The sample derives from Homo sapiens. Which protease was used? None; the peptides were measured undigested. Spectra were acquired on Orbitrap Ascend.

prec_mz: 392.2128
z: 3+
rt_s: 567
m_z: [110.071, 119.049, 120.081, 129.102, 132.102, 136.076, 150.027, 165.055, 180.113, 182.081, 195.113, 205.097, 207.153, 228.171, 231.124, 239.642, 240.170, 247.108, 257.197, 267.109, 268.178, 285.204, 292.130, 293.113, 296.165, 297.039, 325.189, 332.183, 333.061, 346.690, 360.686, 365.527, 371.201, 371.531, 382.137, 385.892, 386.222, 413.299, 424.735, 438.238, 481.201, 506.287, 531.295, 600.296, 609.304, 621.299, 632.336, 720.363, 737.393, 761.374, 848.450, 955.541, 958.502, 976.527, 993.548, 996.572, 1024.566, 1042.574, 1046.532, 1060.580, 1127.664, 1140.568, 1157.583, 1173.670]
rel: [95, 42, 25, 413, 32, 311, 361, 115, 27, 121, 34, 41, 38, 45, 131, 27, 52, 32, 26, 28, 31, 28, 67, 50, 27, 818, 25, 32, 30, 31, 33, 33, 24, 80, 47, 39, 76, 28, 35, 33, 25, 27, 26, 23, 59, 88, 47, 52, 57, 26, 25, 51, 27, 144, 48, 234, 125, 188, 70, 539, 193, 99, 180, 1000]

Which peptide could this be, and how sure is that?
1. KKHEDVKQY (99%)

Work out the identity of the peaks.
110.071 -> Imm-H, 129.102 -> b_2(2+), 136.076 -> Imm-Y, 182.081 -> y_1, 240.170 -> b_2-17, 257.197 -> b_2, 292.130 -> y_2-18, 293.113 -> y_2-17, 360.686 -> b_6-17(2+), 382.137 -> int HED, 424.735 -> b_7-17(2+), 438.238 -> y_3, 481.201 -> int HEDV, 621.299 -> b_5-17, 720.363 -> b_6-17, 737.393 -> b_6, 976.527 -> b_8-17, 993.548 -> b_8, 1046.532 -> y_8

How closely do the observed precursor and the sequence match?
Calculated m/z 392.2120 implies an error of +2.0 ppm.